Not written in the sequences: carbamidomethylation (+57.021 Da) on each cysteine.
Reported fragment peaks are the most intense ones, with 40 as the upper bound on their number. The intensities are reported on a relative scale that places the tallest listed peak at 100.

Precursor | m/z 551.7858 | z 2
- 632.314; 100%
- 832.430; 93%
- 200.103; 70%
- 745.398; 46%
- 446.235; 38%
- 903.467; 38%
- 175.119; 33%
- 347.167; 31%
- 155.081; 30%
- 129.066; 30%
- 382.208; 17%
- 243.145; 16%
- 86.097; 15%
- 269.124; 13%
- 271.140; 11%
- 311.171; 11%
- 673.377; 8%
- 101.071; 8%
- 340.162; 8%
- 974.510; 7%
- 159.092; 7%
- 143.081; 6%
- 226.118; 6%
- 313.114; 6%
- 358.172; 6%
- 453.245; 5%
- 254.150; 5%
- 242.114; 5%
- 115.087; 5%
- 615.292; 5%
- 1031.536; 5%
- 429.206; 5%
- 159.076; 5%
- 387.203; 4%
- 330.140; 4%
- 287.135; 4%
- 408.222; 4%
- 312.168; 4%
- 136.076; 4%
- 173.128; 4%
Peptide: AGAASLWVGDR (confident)
PTMs: none
Calculated mass: 1101.5567 Da
Mass error: +0.3 ppm
Share of listed intensity explained: 83%
Bond coverage: 8 of 10
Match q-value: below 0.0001
Source protein: Monooxygenase (RAM_07135, A0A9R0NSQ1)
Precursor neutral mass: 1101.557 Da
Order taken from the database: A1-G2, G9-D10
Annotation:
ion	m/z
L/I immonium	86.097
a2	101.071
internal-AA-CO	115.087
b2	129.066
internal-AA	143.081
internal-AS	159.076
W immonium	159.092
y1	175.119
b3	200.103
a4	243.145
b4	271.140
internal-GAAS	287.135
y3-NH3	330.140
b5-H2O	340.162
y3	347.167
b5	358.172
internal-SLW	387.203
y4-NH3	429.206
y4	446.235
b6-H2O	453.245
y5-NH3	615.292
y5	632.314
y6	745.398
y7	832.430
y8	903.467
y9	974.510

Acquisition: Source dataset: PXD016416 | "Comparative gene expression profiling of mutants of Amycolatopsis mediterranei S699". The sample was sourced from Amycolatopsis mediterranei S699. Proteins were subjected to digestion with trypsin. The instrument used was Q Exactive.